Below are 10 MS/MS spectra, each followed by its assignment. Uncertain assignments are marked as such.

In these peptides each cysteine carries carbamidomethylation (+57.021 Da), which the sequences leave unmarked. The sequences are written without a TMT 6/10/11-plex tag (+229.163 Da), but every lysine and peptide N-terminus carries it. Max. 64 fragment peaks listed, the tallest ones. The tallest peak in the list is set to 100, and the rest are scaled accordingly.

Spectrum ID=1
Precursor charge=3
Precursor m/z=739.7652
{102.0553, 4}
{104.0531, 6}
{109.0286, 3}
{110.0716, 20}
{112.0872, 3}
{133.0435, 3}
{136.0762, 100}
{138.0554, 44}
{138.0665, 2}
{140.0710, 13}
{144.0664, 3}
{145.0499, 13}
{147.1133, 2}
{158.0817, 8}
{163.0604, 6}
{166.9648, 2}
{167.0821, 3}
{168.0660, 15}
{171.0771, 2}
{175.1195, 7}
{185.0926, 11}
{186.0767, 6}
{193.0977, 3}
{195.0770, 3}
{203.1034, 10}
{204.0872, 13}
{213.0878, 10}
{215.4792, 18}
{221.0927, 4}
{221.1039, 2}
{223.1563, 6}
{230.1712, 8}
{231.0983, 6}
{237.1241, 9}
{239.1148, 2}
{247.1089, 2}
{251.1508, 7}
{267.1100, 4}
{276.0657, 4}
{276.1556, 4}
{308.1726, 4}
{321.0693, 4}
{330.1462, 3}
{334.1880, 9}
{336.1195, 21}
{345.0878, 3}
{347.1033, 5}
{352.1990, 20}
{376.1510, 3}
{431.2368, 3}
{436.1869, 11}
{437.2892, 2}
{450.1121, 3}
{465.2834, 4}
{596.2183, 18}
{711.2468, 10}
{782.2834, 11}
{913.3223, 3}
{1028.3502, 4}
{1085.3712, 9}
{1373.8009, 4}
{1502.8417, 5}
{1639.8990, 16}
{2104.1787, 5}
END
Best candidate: unassigned

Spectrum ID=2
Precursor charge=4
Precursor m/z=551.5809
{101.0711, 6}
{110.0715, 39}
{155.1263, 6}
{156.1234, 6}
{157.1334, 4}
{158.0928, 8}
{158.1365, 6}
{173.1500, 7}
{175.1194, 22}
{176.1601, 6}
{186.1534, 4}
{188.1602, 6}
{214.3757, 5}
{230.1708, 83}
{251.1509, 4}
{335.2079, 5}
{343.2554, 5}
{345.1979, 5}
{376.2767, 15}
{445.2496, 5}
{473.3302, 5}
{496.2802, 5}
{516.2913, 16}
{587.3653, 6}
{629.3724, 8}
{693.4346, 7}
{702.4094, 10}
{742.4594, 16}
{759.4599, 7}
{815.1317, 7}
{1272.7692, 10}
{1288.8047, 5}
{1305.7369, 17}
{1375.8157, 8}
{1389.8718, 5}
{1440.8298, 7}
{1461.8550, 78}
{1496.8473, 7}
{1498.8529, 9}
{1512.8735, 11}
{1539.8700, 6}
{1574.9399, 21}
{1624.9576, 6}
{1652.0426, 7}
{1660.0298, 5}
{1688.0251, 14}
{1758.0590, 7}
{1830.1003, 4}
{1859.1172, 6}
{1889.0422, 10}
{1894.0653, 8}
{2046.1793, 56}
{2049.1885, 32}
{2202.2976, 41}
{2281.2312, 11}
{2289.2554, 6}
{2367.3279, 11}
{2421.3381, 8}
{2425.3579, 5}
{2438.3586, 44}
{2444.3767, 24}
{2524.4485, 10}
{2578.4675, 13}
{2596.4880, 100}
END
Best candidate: unassigned

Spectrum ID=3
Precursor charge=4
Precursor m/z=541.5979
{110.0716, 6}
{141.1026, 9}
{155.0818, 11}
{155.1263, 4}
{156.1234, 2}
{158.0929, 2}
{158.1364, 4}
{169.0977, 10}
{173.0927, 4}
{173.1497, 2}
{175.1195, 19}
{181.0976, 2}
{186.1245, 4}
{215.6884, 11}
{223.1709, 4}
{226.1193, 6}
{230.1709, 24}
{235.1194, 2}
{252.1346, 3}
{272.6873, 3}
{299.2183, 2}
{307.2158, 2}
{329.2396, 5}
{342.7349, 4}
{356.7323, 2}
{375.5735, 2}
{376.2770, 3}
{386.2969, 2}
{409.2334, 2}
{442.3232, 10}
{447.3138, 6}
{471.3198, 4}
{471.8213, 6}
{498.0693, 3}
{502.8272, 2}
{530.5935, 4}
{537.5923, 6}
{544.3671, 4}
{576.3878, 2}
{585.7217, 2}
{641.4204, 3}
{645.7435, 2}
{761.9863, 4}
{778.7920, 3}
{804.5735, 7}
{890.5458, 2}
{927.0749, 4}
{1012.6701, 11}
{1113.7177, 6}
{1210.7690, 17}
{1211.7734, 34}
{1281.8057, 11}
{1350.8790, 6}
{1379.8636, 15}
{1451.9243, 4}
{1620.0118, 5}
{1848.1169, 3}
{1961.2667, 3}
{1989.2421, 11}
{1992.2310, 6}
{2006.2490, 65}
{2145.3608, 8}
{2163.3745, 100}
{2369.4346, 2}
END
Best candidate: unassigned

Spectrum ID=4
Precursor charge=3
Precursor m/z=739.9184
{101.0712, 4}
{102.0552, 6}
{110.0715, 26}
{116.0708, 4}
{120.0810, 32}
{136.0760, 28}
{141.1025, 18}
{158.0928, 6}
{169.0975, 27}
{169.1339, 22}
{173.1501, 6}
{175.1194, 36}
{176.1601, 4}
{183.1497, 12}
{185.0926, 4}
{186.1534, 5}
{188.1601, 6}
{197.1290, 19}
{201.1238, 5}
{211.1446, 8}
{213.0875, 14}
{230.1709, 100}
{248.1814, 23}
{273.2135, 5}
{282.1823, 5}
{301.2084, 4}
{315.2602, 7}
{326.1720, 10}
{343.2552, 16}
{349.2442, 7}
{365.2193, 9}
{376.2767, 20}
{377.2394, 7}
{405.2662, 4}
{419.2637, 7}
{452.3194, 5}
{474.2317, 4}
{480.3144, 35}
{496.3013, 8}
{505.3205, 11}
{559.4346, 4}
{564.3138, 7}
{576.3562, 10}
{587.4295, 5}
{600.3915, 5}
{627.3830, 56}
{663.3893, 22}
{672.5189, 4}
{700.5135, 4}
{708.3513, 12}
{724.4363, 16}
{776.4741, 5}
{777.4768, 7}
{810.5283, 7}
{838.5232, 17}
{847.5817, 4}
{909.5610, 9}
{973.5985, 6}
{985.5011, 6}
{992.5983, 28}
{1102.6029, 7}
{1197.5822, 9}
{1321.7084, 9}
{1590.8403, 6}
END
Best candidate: no peptide assigned

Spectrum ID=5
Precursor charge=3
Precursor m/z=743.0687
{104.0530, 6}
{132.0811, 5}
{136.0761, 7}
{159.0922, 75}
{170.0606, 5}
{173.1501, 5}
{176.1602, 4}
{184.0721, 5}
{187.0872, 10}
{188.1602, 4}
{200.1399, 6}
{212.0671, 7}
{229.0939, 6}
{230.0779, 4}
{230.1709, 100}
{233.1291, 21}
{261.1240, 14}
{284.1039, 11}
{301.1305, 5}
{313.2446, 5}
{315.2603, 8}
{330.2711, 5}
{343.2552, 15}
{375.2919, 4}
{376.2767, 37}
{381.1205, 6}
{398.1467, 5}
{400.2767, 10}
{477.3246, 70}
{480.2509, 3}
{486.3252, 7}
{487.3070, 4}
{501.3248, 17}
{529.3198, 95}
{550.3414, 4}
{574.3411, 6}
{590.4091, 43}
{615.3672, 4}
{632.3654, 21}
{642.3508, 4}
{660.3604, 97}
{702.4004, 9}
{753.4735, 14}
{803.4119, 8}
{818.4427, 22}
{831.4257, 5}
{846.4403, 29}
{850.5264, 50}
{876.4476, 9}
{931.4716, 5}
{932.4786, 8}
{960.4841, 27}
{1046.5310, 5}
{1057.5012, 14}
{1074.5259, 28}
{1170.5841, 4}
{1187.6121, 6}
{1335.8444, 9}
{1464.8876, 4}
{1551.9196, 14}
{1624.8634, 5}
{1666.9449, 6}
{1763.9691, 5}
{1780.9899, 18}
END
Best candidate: VAGLCSNIRDSSFQSK (confidence 40%)
Ion assignments: 230.1709 tag ion, 376.2767 y1, 400.2767 b2, 574.3411 y3-NH3, 931.4716 b7

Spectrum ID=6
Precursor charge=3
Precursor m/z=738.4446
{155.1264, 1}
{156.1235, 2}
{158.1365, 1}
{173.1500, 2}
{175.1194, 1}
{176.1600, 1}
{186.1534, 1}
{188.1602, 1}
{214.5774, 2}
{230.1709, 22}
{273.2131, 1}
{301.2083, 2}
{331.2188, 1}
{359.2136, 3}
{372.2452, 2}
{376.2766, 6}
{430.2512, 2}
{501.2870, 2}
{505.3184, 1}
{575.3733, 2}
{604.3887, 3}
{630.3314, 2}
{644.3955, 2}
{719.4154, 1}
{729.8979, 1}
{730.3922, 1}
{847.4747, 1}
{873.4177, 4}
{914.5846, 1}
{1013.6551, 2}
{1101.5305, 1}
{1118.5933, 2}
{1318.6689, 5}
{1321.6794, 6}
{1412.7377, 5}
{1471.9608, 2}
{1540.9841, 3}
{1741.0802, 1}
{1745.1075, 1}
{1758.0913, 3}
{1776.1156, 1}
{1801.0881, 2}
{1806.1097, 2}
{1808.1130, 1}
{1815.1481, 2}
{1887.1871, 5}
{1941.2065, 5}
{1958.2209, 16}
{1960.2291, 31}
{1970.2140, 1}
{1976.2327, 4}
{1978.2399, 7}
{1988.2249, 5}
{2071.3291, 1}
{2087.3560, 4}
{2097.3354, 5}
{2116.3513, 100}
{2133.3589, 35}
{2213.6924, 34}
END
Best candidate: no peptide assigned

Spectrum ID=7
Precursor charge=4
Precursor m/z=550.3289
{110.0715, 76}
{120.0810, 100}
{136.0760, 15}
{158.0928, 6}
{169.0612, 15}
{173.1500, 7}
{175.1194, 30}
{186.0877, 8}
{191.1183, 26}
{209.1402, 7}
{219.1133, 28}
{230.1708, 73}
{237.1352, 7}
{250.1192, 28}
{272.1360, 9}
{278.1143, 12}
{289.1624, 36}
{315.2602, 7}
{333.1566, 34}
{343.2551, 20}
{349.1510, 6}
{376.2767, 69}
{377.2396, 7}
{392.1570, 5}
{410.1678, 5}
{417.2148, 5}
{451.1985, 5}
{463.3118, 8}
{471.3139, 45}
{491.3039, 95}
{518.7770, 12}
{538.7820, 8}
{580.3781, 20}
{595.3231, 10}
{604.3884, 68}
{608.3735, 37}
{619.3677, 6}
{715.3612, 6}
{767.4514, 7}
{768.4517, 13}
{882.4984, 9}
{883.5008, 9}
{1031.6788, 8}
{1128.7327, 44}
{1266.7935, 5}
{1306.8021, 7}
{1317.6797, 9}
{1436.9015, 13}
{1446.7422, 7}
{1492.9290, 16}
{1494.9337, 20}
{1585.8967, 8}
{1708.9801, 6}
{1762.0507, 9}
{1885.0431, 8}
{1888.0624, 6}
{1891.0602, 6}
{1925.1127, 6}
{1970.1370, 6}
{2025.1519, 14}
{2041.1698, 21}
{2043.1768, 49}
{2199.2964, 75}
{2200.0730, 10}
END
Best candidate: FIENANKKEYVR (confidence 55%); else LQHTVQAKSQQDK (confidence 10%)
Another sequence also explains some of the peaks.
Ion assignments, taking the likeliest candidate: 120.0810 imm(F), 136.0760 imm(Y), 158.0928 y1-NH3, 175.1194 y1, 230.1708 tag ion, 377.2396 b1, 619.3677 b3, 1708.9801 y10, 1762.0507 b9, 1925.1127 b10

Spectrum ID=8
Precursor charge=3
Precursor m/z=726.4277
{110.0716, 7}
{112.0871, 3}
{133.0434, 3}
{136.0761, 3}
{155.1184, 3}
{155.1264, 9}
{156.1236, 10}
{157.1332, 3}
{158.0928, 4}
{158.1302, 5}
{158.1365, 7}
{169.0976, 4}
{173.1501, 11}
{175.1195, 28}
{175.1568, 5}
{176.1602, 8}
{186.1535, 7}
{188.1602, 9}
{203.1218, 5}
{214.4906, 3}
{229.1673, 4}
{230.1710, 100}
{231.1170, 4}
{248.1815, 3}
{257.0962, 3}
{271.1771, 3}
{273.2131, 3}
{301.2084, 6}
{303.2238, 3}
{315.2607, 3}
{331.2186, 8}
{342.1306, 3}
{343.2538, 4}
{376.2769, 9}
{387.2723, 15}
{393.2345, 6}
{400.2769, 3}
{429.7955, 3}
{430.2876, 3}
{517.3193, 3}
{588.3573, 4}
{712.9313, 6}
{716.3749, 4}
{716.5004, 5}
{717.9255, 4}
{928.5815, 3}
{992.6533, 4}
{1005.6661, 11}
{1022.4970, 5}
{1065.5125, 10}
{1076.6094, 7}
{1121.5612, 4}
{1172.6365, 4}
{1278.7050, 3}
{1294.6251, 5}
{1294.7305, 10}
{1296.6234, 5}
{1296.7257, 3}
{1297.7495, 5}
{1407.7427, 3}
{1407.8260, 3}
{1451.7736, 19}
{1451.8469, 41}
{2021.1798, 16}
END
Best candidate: unknown

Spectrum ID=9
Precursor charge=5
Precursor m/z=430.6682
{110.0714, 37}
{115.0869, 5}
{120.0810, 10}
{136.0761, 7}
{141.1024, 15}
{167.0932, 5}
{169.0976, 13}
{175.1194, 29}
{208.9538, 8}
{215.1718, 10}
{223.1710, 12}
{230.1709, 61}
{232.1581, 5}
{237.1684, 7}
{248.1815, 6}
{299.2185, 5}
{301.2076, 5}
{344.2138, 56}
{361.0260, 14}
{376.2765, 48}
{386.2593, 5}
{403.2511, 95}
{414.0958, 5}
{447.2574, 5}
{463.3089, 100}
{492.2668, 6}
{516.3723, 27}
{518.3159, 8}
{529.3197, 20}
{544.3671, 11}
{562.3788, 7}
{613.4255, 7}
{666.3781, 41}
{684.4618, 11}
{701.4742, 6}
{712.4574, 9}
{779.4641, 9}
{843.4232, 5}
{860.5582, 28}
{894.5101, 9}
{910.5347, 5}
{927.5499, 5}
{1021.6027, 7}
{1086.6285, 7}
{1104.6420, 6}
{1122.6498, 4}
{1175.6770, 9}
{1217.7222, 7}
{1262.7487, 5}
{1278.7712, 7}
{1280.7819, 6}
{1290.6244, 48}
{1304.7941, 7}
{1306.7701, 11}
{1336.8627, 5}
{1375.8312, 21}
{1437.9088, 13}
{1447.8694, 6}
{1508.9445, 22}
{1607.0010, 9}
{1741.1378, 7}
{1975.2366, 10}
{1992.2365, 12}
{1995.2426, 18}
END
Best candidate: none found

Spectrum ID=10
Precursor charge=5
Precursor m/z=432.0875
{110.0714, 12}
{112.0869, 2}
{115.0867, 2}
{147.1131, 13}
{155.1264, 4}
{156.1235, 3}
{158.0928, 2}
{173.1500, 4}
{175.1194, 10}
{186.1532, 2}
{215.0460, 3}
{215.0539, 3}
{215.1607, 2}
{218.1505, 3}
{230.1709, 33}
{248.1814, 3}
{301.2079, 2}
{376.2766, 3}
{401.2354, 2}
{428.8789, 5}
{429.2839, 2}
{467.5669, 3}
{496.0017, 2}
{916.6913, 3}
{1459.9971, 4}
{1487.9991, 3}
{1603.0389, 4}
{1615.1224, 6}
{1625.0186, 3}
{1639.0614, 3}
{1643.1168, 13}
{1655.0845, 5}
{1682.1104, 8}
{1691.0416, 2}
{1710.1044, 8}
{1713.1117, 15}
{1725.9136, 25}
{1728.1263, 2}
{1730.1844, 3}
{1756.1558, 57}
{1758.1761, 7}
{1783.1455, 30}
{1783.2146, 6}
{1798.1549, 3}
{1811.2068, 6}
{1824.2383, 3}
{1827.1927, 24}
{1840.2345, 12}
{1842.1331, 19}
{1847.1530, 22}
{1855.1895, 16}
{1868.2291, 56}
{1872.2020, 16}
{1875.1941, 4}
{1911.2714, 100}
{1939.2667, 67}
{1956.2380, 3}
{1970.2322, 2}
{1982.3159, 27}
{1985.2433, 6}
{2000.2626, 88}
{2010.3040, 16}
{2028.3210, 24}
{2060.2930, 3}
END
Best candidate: no confident match

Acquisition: Sample species: Homo sapiens. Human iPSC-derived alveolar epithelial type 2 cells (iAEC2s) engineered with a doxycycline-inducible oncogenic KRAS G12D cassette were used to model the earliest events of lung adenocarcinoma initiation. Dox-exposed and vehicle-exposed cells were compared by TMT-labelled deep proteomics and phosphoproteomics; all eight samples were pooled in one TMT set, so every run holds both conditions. Enzyme: trypsin. The instrument in this experiment was Q Exactive HF-X. Peaks come from MaxQuant's processed lists, in which most multiply charged fragments are given as 1+.